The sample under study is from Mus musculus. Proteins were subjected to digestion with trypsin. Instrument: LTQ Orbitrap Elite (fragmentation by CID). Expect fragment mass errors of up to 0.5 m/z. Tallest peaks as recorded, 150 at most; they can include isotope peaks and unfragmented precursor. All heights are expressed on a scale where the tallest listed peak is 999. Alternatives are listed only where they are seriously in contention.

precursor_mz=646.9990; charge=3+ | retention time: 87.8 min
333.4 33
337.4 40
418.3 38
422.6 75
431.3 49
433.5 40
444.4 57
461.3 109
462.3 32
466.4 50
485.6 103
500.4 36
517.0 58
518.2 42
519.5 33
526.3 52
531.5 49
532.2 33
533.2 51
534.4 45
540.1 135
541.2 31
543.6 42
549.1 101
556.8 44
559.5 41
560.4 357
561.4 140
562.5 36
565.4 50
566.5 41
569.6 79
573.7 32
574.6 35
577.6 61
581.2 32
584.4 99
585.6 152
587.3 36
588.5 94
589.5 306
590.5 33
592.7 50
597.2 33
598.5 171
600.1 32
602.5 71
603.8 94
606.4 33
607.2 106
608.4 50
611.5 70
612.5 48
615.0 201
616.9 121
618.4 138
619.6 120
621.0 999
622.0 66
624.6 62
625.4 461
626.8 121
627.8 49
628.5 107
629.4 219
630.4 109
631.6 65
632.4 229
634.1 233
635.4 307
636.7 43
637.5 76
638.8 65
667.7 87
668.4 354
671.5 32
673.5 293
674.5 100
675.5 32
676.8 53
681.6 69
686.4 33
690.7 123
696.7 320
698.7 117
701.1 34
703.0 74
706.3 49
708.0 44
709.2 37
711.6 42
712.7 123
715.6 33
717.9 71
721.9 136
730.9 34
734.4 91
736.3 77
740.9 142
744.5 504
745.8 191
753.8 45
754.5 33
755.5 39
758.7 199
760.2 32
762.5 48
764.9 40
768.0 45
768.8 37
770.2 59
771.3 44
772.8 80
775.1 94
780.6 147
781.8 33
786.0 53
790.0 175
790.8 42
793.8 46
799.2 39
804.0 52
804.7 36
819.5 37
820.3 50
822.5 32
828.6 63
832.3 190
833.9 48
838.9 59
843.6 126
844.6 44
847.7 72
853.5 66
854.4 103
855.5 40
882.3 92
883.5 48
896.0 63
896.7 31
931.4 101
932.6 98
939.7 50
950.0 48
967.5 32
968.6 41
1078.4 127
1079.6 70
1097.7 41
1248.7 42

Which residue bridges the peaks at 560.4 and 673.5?
The residue matching the gap of 113.1 is leucine or isoleucine (L/I), residue mass 113.1.

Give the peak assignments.
y4+ = 461.3, y5+ +V = 560.4, y6+ +I = 673.5, y7+ +A = 744.5, y8+ +V = 843.6, y16++ = 832.3, b6+ = 635.4, b11++ = 598.5, b12++ +A = 634.1, b13++ +I = 690.7, b9-H2O+ = 931.4, b10-H2O+ = 1078.4, b10++ or y16-H2O+++ = 549.1, y4+ 13C = 462.3, y5+ 13C = 561.4, y6+ 13C = 674.5, y8+ 13C = 844.6, b10-H2O+ 13C = 1079.6

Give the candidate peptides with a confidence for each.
{"EM(ox)SGDVKDAFVAIVQSVK": "99%"}

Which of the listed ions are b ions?
b6, b11, b12 and b13.

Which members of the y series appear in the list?
y4, y5, y6, y7, y8 and y16.

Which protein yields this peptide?
Annexin A6 (Anxa6, P14824), residues 581 to 598.